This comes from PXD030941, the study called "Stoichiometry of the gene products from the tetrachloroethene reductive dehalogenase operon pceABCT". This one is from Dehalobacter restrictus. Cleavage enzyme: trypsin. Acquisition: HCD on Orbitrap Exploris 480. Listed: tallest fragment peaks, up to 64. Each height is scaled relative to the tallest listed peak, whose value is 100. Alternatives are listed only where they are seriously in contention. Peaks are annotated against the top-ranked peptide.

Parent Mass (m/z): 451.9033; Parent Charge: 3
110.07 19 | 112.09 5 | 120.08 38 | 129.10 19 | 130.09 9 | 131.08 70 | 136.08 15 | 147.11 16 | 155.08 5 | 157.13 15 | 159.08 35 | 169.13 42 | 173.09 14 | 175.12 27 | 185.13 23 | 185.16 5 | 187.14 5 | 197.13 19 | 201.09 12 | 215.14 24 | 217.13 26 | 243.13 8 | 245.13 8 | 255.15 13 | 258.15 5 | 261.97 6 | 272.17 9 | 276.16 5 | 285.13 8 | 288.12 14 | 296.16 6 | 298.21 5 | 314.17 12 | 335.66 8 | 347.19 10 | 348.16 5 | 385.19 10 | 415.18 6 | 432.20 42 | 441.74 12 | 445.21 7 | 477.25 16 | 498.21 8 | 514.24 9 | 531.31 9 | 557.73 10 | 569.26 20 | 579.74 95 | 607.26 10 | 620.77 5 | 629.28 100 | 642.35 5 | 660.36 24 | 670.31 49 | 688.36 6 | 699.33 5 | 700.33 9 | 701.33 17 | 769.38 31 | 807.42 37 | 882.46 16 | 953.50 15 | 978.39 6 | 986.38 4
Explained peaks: imm H at 110.07; imm R-NH3 at 112.09; a2 at 131.08; b2 at 159.08; y1 at 175.12; y4++ at 285.13; b3 at 288.12; internal AEI-H2O at 296.16; internal IAL at 298.21; internal AEI at 314.17; y5++ at 335.66; y6++ at 385.19; y3-NH3 at 415.18; y3 at 432.20; y7++ at 441.74; y8++ at 477.25; y4 at 569.26; y5 at 670.31; y6 at 769.38; y7 at 882.46; y8 at 953.50
First choice: SAEIALVTHPC[+57.0215]R - 0.99
Modifications: carbamidomethylation on C11
Molecular formula: C57H96N18O18S
Matched intensity: 37%
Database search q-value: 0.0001
Residues whose order the peaks leave open: S1-A2, P10-C11